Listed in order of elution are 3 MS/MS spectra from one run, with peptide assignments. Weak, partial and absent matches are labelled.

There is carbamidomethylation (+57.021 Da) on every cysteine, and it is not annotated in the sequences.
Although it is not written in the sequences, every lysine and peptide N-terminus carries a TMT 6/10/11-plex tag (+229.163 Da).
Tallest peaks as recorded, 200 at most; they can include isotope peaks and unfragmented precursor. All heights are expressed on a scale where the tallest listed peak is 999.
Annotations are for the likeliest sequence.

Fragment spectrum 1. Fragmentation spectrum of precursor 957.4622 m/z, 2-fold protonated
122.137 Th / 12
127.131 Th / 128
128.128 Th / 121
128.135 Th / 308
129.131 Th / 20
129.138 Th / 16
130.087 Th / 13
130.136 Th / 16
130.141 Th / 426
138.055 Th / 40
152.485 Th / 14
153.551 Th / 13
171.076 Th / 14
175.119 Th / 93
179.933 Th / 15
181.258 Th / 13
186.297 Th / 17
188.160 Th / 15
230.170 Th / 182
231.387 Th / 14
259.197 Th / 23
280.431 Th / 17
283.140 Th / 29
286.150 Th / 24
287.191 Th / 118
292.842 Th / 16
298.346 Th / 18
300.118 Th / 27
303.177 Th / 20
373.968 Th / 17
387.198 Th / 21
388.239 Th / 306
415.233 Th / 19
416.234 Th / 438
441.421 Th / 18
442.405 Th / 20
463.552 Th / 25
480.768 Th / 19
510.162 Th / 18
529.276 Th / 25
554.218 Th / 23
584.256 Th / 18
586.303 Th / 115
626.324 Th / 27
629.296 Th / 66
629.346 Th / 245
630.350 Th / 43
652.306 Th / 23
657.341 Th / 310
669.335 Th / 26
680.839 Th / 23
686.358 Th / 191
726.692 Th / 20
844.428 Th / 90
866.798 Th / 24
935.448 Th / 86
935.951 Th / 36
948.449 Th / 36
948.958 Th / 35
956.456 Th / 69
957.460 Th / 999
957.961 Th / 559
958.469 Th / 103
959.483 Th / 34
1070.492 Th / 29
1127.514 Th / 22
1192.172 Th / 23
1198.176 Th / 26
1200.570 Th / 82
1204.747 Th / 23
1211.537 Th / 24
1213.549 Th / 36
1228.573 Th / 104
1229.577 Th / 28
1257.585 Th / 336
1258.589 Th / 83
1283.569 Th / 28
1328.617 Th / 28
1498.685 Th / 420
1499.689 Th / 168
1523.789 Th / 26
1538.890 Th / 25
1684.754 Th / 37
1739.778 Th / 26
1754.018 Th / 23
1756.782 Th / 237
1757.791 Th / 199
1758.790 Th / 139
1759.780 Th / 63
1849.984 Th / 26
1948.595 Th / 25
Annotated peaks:
  127.131 tag reporter
  128.128 tag reporter
  128.135 tag reporter
  129.131 tag reporter
  129.138 tag reporter
  130.136 tag reporter
  130.141 tag reporter
  171.076 int P[Oxidation]G
  175.119 y1
  230.170 whole tag
  259.197 a1
  283.140 int PGQ
  286.150 y3-NH3
  287.191 b1
  300.118 int EP[Oxidation]G
  303.177 y3
  387.198 y4-NH3
  388.239 a2
  416.234 b2
  529.276 b3
  586.303 b4
  629.296 y13++
  629.346 a5
  630.350 a5 isotope
  657.341 b5
  669.335 y7-NH3
  686.358 y7
  844.428 y9
  948.449 parent-H2O++
  948.958 parent-H2O++ isotope
  957.460 parent++
  957.961 parent++ isotope
  958.469 parent++ 2nd isotope
  1070.492 b9
  1127.514 b10
  1200.570 a11
  1211.537 b11-NH3
  1228.573 b11
  1229.577 b11 isotope
  1257.585 y13
  1258.589 y13 isotope
  1328.617 y14
  1498.685 y16
  1499.689 y16 isotope
Best candidate: GEP[Oxidation]GAP[Oxidation]GENGTPGQTGAR - medium, 75%

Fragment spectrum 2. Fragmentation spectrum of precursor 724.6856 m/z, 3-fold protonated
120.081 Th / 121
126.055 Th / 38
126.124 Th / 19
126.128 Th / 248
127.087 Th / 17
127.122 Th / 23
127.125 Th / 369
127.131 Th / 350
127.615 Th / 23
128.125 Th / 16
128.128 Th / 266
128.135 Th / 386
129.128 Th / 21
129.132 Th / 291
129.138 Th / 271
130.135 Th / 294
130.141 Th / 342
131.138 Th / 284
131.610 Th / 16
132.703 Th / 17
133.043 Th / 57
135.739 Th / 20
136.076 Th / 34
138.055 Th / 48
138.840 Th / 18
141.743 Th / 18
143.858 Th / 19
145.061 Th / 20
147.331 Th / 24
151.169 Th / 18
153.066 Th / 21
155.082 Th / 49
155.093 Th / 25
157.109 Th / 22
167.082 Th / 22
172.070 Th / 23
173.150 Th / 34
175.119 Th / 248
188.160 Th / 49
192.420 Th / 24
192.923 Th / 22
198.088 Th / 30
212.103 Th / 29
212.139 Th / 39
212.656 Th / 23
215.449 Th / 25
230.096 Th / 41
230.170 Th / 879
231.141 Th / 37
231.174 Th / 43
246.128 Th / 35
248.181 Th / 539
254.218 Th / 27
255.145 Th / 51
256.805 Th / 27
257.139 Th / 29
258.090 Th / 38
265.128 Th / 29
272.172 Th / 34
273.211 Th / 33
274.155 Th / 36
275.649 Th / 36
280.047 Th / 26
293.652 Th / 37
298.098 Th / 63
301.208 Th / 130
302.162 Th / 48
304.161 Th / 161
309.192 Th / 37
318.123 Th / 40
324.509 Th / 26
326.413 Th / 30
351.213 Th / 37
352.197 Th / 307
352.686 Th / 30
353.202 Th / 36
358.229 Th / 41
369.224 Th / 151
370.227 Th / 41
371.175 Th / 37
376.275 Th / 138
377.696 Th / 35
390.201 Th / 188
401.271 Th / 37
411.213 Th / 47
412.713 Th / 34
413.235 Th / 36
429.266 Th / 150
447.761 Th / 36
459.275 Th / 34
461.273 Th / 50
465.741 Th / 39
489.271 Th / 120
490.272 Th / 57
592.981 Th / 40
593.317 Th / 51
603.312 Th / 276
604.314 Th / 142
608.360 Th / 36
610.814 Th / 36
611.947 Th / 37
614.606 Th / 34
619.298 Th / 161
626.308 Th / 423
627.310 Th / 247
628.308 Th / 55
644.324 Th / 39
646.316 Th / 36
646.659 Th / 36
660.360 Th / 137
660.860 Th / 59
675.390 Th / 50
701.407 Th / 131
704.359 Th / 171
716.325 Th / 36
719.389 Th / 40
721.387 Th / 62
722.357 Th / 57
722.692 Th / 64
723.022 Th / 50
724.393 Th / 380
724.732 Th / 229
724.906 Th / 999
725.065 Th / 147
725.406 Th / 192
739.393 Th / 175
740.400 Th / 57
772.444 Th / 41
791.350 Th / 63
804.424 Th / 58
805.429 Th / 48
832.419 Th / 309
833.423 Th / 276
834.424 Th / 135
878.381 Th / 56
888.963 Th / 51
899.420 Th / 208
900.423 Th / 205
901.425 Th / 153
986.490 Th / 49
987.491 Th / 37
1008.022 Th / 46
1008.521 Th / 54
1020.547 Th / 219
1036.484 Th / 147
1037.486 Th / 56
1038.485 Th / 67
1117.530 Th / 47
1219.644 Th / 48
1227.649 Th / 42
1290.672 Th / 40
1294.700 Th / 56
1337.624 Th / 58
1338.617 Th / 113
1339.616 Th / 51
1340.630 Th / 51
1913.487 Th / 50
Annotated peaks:
  120.081 immonium F
  126.124 tag reporter
  126.128 tag reporter
  127.122 tag reporter
  127.125 tag reporter
  127.131 tag reporter
  128.125 tag reporter
  128.128 tag reporter
  128.135 tag reporter
  129.128 tag reporter
  129.132 tag reporter
  129.138 tag reporter
  130.135 tag reporter
  130.141 tag reporter
  131.138 tag reporter
  133.043 immonium C(cam)
  157.109 y1-H2O
  175.119 y1
  230.170 whole tag
  231.174 whole tag isotope
  255.145 y2-NH3
  265.128 y4++
  272.172 y2
  351.213 y3-H2O
  352.197 y3-NH3
  353.202 y3-NH3 isotope
  369.224 y3
  370.227 y3 isotope
  371.175 int CLP
  390.201 b1
  461.273 a2
  489.271 b2
  490.272 b2 isotope
  603.312 b3
  604.314 b3 isotope
  626.308 y5
  627.310 y5 isotope
  704.359 b4
  739.393 y6
  740.400 y6 isotope
  804.424 a5
  805.429 a5 isotope
  832.419 b5
  833.423 b5 isotope
  834.424 b5 2nd isotope
  899.420 y7
  900.423 y7 isotope
  901.425 y7 2nd isotope
  986.490 b7
  987.491 b7 isotope
  1036.484 y8
  1037.486 y8 isotope
  1038.485 y8 2nd isotope
  1337.624 y11
  1338.617 y11 isotope
  1339.616 y11 2nd isotope
  1340.630 y11 3rd isotope
Best candidate: CVNTQPGFHCLPCPPR selected as M+3 - high, 99%

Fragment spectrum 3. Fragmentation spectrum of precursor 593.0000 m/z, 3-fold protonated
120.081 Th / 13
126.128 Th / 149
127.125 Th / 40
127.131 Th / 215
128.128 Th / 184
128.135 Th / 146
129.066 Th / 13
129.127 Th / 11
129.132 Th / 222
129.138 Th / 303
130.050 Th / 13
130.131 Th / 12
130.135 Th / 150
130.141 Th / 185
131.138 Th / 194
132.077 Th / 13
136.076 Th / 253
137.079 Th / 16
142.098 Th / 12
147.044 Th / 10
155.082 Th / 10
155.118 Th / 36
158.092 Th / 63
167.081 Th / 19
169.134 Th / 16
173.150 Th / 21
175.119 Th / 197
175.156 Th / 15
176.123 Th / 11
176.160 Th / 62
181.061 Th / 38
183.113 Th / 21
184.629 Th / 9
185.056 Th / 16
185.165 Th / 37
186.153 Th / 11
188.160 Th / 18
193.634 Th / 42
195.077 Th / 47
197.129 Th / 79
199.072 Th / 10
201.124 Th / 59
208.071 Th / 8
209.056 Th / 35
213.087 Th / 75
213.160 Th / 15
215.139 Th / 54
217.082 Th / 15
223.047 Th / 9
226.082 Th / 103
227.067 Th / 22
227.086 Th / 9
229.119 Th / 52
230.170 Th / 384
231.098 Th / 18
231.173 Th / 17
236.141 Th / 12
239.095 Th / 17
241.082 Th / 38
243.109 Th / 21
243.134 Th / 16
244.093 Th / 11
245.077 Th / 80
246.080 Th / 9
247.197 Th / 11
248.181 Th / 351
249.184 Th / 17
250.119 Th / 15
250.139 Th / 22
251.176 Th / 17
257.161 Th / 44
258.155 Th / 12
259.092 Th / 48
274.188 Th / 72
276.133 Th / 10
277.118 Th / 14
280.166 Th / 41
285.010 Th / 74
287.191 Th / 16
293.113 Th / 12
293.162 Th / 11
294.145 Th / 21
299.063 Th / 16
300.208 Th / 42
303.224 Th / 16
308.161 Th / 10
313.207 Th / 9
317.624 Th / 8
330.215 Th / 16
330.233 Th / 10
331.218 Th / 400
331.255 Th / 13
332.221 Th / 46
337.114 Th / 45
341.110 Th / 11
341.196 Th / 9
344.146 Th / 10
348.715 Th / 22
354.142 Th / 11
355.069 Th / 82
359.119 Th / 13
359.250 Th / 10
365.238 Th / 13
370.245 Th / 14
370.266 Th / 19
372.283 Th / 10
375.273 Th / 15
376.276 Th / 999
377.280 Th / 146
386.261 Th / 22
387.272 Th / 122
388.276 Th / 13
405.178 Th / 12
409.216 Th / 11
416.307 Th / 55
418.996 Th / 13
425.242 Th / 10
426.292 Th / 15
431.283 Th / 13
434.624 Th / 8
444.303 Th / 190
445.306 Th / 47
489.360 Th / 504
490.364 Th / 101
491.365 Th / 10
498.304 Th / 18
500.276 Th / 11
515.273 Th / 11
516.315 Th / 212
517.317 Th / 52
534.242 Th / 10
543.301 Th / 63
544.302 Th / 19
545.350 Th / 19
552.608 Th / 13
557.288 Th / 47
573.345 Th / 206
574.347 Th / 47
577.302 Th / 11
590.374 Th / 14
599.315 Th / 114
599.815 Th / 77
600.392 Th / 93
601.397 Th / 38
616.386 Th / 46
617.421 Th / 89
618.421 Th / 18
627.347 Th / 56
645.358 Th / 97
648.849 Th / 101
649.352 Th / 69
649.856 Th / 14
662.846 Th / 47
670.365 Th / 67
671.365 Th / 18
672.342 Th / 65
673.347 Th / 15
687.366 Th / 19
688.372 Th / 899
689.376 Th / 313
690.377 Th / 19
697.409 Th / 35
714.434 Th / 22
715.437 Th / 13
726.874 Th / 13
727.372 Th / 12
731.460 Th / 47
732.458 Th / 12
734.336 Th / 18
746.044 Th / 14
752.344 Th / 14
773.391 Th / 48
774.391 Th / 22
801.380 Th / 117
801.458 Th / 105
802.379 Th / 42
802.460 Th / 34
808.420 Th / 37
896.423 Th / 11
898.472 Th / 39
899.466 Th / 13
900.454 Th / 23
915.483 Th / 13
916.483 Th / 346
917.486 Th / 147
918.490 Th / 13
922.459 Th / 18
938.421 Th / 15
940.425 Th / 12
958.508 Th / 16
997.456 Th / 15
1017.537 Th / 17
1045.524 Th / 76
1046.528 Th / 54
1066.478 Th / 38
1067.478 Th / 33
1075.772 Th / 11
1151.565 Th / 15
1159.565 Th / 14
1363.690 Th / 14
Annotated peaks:
  126.128 tag reporter
  127.125 tag reporter
  127.131 tag reporter
  128.128 tag reporter
  128.135 tag reporter
  129.127 tag reporter
  129.132 tag reporter
  129.138 tag reporter
  130.131 tag reporter
  130.135 tag reporter
  130.141 tag reporter
  131.138 tag reporter
  201.124 int DL-CO
  215.139 int IE-CO
  217.082 int ED-CO
  226.082 int EN-H2O
  227.067 int ED-H2O
  227.086 int EN-H2O isotope
  229.119 int DL
  230.170 whole tag
  231.173 whole tag isotope
  243.109 int NQ
  243.134 int IE
  244.093 int EN
  245.077 int ED
  246.080 int ED isotope
  303.224 a1
  331.218 b1
  332.221 b1 isotope
  341.110 int DEN-H2O
  344.146 int DLD
  359.119 int DEN
  359.250 y1-NH3
  376.276 y1
  377.280 y1 isotope
  416.307 a2
  426.292 b2-H2O
  444.303 b2
  445.306 b2 isotope
  489.360 y2
  490.364 y2 isotope
  491.365 y2 2nd isotope
  545.350 a3
  573.345 b3
  574.347 b3 isotope
  600.392 y3-NH3
  601.397 y3-NH3 isotope
  617.421 y3
  618.421 y3 isotope
  670.365 b4-H2O
  671.365 b4-H2O isotope
  688.372 b4
  689.376 b4 isotope
  690.377 b4 2nd isotope
  714.434 y4-NH3
  715.437 y4-NH3 isotope
  731.460 y4
  732.458 y4 isotope
  801.458 b5
  802.460 b5 isotope
  898.472 b6-H2O
  916.483 b6
  917.486 b6 isotope
  918.490 b6 2nd isotope
  958.508 y6-NH3
  1017.537 a7
  1045.524 b7
  1046.528 b7 isotope
  1159.565 b8
Best candidate: TIEDLDENQLK selected as M+1 - high, 99%

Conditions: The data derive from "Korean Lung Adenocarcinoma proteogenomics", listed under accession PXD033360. The sample originates from Homo sapiens. Conditions of this sample: material: lung tissue; clinical group: never-smoker lung adenocarcinoma without EGFR or ALK alteration; extract: tryptic peptides, high-pH reversed-phase fraction, global proteome; fraction: 21. Protein digestion was performed with trypsin. Mass spectrometer Q Exactive, fragmentation HCD.